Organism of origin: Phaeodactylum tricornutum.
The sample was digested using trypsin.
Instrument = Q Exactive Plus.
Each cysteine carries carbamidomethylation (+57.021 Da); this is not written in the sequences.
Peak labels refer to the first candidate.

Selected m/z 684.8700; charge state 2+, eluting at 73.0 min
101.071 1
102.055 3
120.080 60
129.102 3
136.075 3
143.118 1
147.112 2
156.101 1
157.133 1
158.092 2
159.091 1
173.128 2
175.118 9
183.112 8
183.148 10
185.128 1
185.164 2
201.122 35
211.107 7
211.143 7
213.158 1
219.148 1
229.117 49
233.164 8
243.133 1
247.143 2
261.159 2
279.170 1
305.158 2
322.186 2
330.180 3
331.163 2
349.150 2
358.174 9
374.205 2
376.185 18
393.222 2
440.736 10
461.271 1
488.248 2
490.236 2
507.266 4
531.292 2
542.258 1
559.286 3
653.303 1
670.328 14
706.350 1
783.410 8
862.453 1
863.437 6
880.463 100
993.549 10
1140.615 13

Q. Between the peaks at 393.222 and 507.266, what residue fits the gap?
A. The gap is 114.044, which matches asparagine (N), residue mass 114.043.

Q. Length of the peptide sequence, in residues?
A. It contains 11 residues.

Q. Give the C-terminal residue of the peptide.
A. R (arginine).

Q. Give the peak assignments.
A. 102.055 a_1 | 120.080 imm. F | 136.075 imm. Y | 158.092 y_1-NH3 | 175.118 y_1 | 183.148 LP-CO internal | 201.122 a_2 | 211.107 b_2-H2O | 211.143 LP internal | 219.148 VF-CO internal | 229.117 b_2 | 233.164 FL-CO internal | 247.143 VF internal | 261.159 FL internal | 305.158 y_2-NH3 | 322.186 y_2 | 349.150 YNA internal | 358.174 b_3-H2O | 374.205 PLY internal | 376.185 b_3 | 393.222 y_3 | 440.736 y_7^2 | 488.248 PLYN internal | 490.236 y_4-NH3 | 507.266 y_4 | 559.286 PLYNA internal | 653.303 y_5-NH3 | 670.328 y_5 | 706.350 PLYNAF internal | 783.410 y_6 | 863.437 y_7-NH3 | 880.463 y_7 | 993.549 y_8 | 1140.615 y_9

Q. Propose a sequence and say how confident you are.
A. EVFLPLYNAFR (0.99)

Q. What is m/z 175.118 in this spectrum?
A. Peak at m/z 175.118, assigned y_1: the last residue (R), charge 1+.